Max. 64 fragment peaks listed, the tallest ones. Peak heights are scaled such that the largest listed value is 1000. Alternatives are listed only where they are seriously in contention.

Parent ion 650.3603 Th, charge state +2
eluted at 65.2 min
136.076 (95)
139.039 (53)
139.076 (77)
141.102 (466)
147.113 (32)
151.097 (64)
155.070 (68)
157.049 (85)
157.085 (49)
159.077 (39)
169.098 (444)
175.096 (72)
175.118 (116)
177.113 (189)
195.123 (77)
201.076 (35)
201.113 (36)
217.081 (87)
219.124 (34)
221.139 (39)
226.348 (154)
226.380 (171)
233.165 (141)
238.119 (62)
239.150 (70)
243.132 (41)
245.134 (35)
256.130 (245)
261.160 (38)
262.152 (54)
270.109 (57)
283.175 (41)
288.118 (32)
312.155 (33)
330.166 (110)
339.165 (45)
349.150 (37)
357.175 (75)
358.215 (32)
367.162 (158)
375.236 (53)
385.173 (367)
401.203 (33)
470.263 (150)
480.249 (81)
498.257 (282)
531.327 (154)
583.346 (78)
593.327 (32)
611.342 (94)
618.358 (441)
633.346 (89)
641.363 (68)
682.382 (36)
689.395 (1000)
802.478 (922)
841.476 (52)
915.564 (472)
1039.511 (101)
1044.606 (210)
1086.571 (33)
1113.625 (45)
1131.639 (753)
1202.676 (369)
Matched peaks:
| m/z | ion |
|---|---|
| 141.102 | a2 |
| 159.077 | internal-AS |
| 169.098 | b2 |
| 175.118 | y1 |
| 217.081 | internal-SE |
| 238.119 | b3-H2O |
| 243.132 | internal-EL |
| 256.130 | b3 |
| 262.152 | y2 |
| 270.109 | internal-ASE-H2O |
| 288.118 | internal-ASE |
| 312.155 | internal-SEL-H2O |
| 330.166 | internal-SEL |
| 357.175 | a4 |
| 367.162 | b4-H2O |
| 375.236 | y3 |
| 385.173 | b4 |
| 401.203 | internal-ASEL |
| 470.263 | a5 |
| 480.249 | b5-H2O |
| 498.257 | b5 |
| 531.327 | y5 |
| 583.346 | a6 |
| 593.327 | b6-H2O |
| 611.342 | b6 |
| 618.358 | y6 |
| 641.363 | prec-H2O++ |
| 682.382 | b7 |
| 689.395 | y7 |
| 802.478 | y8 |
| 915.564 | y9 |
| 1044.606 | y10 |
| 1113.625 | y11-H2O |
| 1131.639 | y11 |
| 1202.676 | y12 |
Possible peptides:
1. PASELLASGVLSR 90%
Modified residues: none
Calculated monoisotopic mass: 1298.7194 Da
Precursor error: -10.3 ppm
Intensity explained: 79%
Bond coverage: 11 of 12
Protein match: Plectin (PLEC, Q15149)
Protein positions: 3450-3462
Precursor neutral mass: 1298.706 Da
Residues whose order the peaks leave open: G9-V10

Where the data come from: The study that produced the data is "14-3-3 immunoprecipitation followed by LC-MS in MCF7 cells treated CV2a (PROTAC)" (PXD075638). This one is from Homo sapiens. Conditions of this sample: strain: MCF7; material: cells; extract: pan-14-3-3 immunoprecipitation. Digestion: trypsin. The spectra come from Orbitrap Exploris 480, and fragmentation was by HCD.